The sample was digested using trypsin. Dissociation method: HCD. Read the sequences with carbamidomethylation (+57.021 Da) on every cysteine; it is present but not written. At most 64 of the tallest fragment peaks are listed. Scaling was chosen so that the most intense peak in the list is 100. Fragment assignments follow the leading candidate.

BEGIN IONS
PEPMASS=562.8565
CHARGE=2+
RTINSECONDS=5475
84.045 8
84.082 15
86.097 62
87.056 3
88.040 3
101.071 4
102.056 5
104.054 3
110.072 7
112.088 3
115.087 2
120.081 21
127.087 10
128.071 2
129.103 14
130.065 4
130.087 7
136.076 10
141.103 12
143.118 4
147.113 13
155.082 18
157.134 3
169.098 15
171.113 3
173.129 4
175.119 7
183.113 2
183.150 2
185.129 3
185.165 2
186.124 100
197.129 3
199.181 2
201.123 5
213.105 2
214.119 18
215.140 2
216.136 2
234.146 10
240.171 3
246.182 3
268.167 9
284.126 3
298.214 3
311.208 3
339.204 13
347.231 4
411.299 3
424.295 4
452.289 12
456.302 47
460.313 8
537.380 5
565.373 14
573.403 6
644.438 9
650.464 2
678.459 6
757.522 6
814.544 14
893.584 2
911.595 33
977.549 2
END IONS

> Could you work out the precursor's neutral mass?
Result 1123.698 Da; calc: (m/z − 1.00728) × 2.

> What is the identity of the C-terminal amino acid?
Residue: lysine (K).

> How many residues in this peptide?
A total of 11 residues.

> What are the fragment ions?
147.113 y1; 234.146 y2; 347.231 y3; 460.313 y4; 573.403 y5; 644.438 y6; 757.522 y7; 814.544 y8; 911.595 y9; 456.302 y9²⁺; 214.119 b2; 129.103 y1-H2O; 130.087 y1-NH3; 216.136 y2-H2O; 893.584 y9-H2O; 87.056 a1; 186.124 a2; 127.087 int(PG-CO); 143.118 int(GL-CO); 155.082 int(PG); 157.134 int(LA-CO); 171.113 int(GL); 173.129 int(LS-CO); 183.113 int(LS-H2O); 185.129 int(LA); 197.129 int(VP); 201.123 int(LS); 268.167 int(PGL); 298.214 int(LAI); 339.204 int(PGLA); 411.299 int(LAIL); 452.289 int(PGLAI); 565.373 int(PGLAIL); 84.082 immonium K-NH3; 86.097 immonium L/I

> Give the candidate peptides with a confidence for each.
  NVPGLAILLSK (confidence 0.99)